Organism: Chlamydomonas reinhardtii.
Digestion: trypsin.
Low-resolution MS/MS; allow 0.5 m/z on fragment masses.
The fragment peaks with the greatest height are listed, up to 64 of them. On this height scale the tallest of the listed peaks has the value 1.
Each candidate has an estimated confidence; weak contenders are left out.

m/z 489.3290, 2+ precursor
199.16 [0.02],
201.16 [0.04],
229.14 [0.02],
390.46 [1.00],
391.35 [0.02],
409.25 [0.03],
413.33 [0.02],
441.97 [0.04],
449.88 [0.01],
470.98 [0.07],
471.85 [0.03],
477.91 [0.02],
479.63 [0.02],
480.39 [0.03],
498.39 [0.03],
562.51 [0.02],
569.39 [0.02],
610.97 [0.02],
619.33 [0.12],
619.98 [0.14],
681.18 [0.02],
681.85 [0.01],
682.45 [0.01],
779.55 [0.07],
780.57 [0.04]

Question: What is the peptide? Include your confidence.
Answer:
  VVPLAPLLR 0.99

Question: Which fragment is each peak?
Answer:
ion	m/z
b(2)	199.16
y(7) 2+	390.46
b(4)	409.25
y(4)	498.39
y(7)	779.55
y(7) M+1	780.57

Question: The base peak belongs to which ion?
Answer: m/z 390.46 is due to y(7) 2+, that is, the last 7 residues (PLAPLLR), charge 2+.